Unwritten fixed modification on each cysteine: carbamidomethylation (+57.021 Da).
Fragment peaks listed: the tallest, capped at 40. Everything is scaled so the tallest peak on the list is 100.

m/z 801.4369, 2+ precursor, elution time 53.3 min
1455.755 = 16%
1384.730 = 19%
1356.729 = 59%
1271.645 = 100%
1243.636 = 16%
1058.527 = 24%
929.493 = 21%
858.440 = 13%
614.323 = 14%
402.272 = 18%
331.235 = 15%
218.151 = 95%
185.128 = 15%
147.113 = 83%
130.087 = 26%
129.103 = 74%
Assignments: {"147.11": "y_1 +K", "218.15": "y_2 +A", "331.24": "y_3 +I", "402.27": "y_4 +A", "614.32": "b_6", "858.44": "b_8 +PF", "929.49": "b_9 +A", "1058.53": "b_10 +E", "1271.65": "b_13 +AAA", "1384.73": "b_14 +I", "1455.76": "b_15 +A", "129.10": "y_1-H2O", "130.09": "y_1-NH3", "1356.73": "a_14", "185.13": "internal-AI"}
Possible sequences:
* LRDAGTPFAEAAAIAK (99%)
Theoretical neutral mass: 1600.8573 Da; Error: +1.2 ppm; Matched intensity: 97%; Bond coverage: 8 of 15; Neutral mass: 1600.859 Da; Stretches of unproven order: L1-T6, P7-F8

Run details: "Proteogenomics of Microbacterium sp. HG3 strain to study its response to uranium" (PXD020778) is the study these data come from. The sample originates from Microbacterium sp. Sample conditions: strain: HG3. The proteins had been digested by trypsin. The instrument in this experiment was Q Exactive HF.